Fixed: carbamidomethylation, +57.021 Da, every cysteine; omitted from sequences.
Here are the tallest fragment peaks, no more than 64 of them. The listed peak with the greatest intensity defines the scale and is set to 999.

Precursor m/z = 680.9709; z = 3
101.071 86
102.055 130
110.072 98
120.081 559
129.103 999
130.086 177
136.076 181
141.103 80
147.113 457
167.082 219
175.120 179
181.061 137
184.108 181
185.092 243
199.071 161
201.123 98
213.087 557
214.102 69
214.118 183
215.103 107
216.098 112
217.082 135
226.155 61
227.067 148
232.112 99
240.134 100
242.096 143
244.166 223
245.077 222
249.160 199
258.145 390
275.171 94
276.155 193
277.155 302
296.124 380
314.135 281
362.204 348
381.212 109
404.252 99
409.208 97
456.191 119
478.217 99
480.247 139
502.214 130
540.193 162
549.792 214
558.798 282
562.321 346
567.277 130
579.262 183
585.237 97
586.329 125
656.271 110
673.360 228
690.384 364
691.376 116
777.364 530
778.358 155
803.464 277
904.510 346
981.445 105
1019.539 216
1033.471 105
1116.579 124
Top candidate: QMVDEAKEEGFPTTSDEK
Conf.: fairly high, 90%
Mods: none
Precursor error: -4.2 ppm
Backbone bonds with an ion: 6 of 17
Organism: Neurospora crassa
Precursor neutral mass: 2039.891 Da
Identified fragments: a1 (101.071), imm E (102.055), imm F (120.081), y1-H2O (129.103), y1-NH3 (130.086), y1 (147.113), a2 (232.112), b2-H2O (242.096), y2-H2O (258.145), y2 (276.155), b4-H2O (456.191), y4 (478.217), PTTSD internal (502.214), y5 (579.262), b5-H2O (585.237), b6-H2O (656.271), y7 (777.364), y9 (981.445)

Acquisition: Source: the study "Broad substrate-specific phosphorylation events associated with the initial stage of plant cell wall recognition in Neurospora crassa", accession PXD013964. Sample species: Neurospora crassa. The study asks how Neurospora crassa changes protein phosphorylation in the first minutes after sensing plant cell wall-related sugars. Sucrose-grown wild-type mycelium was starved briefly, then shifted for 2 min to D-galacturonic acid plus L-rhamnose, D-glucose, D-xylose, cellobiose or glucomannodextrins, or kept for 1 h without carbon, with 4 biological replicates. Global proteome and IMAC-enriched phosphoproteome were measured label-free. The sample: strain: FGSC 2489; genotype: wild type; medium: Vogel's salts, pre-grown on 2% sucrose; treatment: D-galacturonic acid + L-rhamnose; dose: 1 mM each; time: 2 minute. The sample was digested using trypsin. Acquisition was done on Q Exactive.